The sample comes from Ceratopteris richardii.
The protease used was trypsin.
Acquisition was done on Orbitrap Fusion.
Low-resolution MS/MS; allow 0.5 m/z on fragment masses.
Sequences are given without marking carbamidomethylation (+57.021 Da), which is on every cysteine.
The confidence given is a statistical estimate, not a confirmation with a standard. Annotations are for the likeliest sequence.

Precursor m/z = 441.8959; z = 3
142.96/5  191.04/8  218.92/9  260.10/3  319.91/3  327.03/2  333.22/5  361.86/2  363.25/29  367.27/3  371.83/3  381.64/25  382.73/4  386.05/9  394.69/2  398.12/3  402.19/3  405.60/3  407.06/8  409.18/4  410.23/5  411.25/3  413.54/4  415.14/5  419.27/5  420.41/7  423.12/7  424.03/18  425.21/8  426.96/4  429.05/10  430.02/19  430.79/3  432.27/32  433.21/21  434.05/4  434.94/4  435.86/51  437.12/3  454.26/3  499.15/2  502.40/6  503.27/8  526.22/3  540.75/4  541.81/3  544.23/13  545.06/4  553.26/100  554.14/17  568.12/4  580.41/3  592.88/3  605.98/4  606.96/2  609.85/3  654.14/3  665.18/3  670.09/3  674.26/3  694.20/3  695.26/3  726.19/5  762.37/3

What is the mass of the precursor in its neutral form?
Applying (m/z − 1.00728) × 3 yields 1322.666 Da.

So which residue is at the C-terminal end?
Lysine, i.e. K.

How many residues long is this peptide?
The peptide is 13 residues long.

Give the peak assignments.
762.37 [y_8], 381.64 [y_8^2], 503.27 [y_10^2], 553.26 [y_11^2], 218.92 [b_2], 191.04 [a_2], 407.06 [b_8^2 or y_12-18^3], 544.23 [b_5-18 or y_11-18^2], 435.86 [precursor-18^3]

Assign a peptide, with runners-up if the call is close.
SMTLEPPGAHGVK - near certain

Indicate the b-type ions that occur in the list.
b2.